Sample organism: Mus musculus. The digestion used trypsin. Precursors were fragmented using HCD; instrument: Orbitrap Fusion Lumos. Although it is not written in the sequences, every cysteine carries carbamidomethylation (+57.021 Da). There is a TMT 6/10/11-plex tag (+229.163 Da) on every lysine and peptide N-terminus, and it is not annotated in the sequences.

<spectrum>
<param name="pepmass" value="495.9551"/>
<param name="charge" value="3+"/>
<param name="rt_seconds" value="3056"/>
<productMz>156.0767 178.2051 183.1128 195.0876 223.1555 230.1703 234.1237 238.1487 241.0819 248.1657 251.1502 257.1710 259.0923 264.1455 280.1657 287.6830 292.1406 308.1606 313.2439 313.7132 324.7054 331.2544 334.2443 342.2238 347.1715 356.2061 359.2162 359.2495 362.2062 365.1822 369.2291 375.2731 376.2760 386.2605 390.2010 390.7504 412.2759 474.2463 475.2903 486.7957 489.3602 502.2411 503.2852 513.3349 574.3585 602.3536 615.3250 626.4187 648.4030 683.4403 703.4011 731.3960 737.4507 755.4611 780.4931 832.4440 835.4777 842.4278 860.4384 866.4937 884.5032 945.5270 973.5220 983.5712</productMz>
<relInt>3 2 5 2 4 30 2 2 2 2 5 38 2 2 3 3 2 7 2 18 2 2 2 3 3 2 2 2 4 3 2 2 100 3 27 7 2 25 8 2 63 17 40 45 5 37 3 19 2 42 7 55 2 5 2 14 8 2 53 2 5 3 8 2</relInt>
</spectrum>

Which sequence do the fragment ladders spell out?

The precursor at m/z 495.9551 with charge 3+ has a neutral mass of 1484.843 Da.

Series: y; read from: C-terminus; start: water plus a proton (19.018):
y1 376.2760: +357.2582 = K(+229.16)
y2 513.3349: +137.0589 = H
y3 626.4187: +113.0838 = L/I
y4 755.4611: +129.0424 = E
y5 884.5032: +129.0421 = E
y6 983.5712: +99.0680 = V
Remaining mass between the last y ion and MH+: 502.28 = perhaps C(+57.02) + L/I, or S + W, after taking off the terminal +229.16 (order unknown)

b-ion ladder, read starting at the N-terminus, from a single proton (1.007):
b1 390.2010: +389.1937 = C(+57.02) with the terminal +229.16
b2 503.2852: +113.0842 = L/I
b3 602.3536: +99.0684 = V
b4 731.3960: +129.0424 = E
b5 860.4384: +129.0424 = E
b6 973.5220: +113.0836 = L/I
Remaining mass between the last b ion and MH+ - H2O: 494.32 = perhaps H + K(+229.16) (order unknown)

Matched to CLVEELHK, 1484.843 Da calc. The steps do not tell L from I, so the letters chosen there are not shown by the ladders.

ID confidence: 99%
Peak labels: y1 376.2760 | y2 513.3349 | y2^2 257.1710 | y3 626.4187 | y3^2 313.7132 | y4 755.4611 | y5 884.5032 | y6 983.5712 | b1 390.2010 | b2 503.2852 | b3 602.3536 | b4 731.3960 | b5 860.4384 | b6 973.5220 | y1-NH3 359.2495 | y4-H2O 737.4507 | y4-H2O^2 369.2291 | y5-H2O 866.4937 | b5-H2O 842.4278 | a1 362.2062 | a2 475.2903 | a3 574.3585 | a4 703.4011 | a5 832.4440 | a6 945.5270 | int(LH-CO) 223.1555 | int(EE-H2O) 241.0819 | int(LH) 251.1502 | int(EE) 259.0923 | intact tag 230.1703